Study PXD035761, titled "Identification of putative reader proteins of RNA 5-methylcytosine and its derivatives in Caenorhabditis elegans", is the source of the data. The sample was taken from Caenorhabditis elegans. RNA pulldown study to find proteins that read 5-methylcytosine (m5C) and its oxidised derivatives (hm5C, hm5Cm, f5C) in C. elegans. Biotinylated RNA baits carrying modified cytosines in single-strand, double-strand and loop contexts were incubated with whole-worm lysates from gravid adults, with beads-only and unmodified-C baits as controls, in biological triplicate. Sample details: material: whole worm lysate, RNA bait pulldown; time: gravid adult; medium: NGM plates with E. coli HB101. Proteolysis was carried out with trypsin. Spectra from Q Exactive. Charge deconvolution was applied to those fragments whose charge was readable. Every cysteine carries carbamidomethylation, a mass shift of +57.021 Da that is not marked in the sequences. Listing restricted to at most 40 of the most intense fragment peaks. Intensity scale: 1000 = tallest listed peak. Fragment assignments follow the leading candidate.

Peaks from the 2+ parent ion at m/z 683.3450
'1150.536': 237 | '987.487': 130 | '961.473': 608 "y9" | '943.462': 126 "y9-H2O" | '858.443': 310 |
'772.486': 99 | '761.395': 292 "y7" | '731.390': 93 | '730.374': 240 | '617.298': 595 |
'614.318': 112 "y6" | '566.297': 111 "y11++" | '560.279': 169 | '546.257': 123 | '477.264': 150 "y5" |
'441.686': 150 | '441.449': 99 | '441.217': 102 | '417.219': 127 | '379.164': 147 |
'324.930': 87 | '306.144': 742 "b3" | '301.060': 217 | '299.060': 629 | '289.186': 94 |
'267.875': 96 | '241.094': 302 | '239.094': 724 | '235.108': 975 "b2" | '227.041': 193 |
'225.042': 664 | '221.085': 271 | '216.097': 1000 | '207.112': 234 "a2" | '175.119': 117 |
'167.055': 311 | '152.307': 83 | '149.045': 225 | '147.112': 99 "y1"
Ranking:
1. YAAVEAFHTGTAK | 99%
Molecular formula: C62H92N16O19
Calculated mass: 1364.6725 Da
Precursor error: +2.2 ppm
Share of listed intensity explained: 31%
Protein: Histone-lysine N-methyltransferase (met-1, A4LBC2)
Protein positions: 682-694
Taxon: Caenorhabditis elegans
Order taken from the database: Y1-A2, E5-A6, T9-A12